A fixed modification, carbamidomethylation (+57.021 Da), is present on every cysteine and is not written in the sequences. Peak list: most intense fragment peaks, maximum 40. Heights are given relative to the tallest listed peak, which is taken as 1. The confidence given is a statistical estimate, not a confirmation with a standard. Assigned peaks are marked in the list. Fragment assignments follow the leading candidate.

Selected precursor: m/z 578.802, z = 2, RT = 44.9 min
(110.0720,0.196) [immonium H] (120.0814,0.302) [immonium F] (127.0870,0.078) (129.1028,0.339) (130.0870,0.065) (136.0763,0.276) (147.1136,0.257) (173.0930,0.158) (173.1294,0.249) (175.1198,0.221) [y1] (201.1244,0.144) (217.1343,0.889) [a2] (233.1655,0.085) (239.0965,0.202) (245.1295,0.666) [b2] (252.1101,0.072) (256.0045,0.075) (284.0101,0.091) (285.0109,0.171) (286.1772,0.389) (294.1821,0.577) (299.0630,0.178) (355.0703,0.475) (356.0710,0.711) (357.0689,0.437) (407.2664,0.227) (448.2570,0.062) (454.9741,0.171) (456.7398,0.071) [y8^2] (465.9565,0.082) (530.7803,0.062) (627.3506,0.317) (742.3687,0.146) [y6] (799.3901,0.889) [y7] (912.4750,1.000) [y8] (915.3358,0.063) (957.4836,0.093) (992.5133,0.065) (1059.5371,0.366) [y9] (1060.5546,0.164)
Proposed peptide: PFLGDMAHIR
Estimated confidence: secure, 99%
Monoisotopic mass: 1155.5859 Da
Cleavages seen: 5 of 9
Protein: 5'-nucleotidase domain-containing protein 2 (NT5DC2, Q9H857)
Observed mass: 1155.589 Da
Order not shown by the fragments: D5-I9

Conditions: The sample was prepared from Homo sapiens. MS/MS fragmentation: HCD.